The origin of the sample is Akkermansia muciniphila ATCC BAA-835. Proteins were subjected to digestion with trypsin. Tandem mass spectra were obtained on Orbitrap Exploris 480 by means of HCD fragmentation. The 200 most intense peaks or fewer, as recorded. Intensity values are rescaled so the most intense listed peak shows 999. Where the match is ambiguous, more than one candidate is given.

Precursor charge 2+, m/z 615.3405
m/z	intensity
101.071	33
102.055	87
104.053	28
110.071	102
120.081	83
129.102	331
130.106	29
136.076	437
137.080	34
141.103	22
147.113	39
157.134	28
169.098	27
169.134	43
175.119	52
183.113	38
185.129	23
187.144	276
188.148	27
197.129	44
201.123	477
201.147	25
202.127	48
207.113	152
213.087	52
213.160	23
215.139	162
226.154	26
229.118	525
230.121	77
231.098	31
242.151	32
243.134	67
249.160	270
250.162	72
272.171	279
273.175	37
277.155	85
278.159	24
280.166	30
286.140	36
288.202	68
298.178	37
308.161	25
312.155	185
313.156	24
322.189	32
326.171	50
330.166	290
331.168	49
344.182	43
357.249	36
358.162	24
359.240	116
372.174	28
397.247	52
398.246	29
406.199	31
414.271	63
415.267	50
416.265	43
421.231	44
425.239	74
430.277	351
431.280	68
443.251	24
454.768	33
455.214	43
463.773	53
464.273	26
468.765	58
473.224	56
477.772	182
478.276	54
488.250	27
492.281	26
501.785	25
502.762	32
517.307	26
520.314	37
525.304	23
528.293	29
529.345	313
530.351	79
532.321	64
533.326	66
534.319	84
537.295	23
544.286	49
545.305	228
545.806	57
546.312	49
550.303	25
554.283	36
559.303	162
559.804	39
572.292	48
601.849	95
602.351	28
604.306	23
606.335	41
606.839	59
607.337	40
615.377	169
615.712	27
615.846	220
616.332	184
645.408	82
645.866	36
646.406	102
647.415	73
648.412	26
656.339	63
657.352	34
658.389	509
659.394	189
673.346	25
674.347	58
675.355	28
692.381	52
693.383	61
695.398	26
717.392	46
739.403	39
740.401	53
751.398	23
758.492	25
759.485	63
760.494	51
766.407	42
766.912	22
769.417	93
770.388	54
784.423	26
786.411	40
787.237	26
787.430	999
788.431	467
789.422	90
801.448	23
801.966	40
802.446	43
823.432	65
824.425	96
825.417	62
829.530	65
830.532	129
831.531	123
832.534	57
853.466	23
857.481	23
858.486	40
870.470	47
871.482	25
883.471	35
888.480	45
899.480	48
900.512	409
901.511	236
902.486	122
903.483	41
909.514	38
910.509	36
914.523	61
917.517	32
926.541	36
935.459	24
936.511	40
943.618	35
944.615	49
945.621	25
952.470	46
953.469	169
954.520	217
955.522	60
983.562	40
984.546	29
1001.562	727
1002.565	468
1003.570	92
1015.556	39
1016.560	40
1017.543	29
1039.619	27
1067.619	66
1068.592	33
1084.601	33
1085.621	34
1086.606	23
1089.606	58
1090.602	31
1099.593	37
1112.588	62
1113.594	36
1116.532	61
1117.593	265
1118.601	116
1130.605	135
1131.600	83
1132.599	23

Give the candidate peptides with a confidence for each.
VETLEEVAARL
Confidence: 99%
Also possible: none

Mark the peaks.
| m/z | ion |
|---|---|
| 102.055 | immonium E |
| 187.144 | int. TL-CO |
| 188.148 | int. TL-CO isotope |
| 197.129 | int. TL-H2O |
| 201.123 | a(2) |
| 202.127 | a(2) isotope |
| 213.087 | int. ET-H2O |
| 215.139 | int. TL |
| 229.118 | b(2) |
| 230.121 | b(2) isotope |
| 231.098 | int. ET |
| 242.151 | int. VAA |
| 243.134 | int. LE |
| 288.202 | y(2) |
| 312.155 | b(3)-H2O |
| 313.156 | b(3)-H2O isotope |
| 326.171 | int. ETL-H2O |
| 330.166 | b(3) |
| 331.168 | b(3) isotope |
| 344.182 | int. ETL |
| 358.162 | int. EEV |
| 359.240 | y(3) |
| 372.174 | int. LEE |
| 425.239 | b(4)-H2O |
| 430.277 | y(4) |
| 431.280 | y(4) isotope |
| 443.251 | b(4) |
| 473.224 | int. ETLE |
| 492.281 | y(9)-H2O^2+ |
| 529.345 | y(5) |
| 530.351 | y(5) isotope |
| 554.283 | b(5)-H2O |
| 572.292 | b(5) |
| 606.335 | p-H2O^2+ |
| 606.839 | p-H2O^2+ isotope |
| 607.337 | p-H2O^2+ 2nd isotope |
| 658.389 | y(6) |
| 659.394 | y(6) isotope |
| 769.417 | y(7)-H2O |
| 787.430 | y(7) |
| 788.431 | y(7) isotope |
| 900.512 | y(8) |
| 901.511 | y(8) isotope |
| 1001.562 | y(9) |
| 1002.565 | y(9) isotope |
| 1003.570 | y(9) 2nd isotope |
| 1112.588 | y(10)-H2O |
| 1113.594 | y(10)-H2O isotope |
| 1130.605 | y(10) |
| 1131.600 | y(10) isotope |
| 1132.599 | y(10) 2nd isotope |
Further peaks fit a co-eluting peptide: KLSVEDNLLAILQTRK (3+), giving y(1) 147.113, y(4) 532.321, y(5) 645.408, y(6) 758.492, y(7) 829.530, b(8) 899.480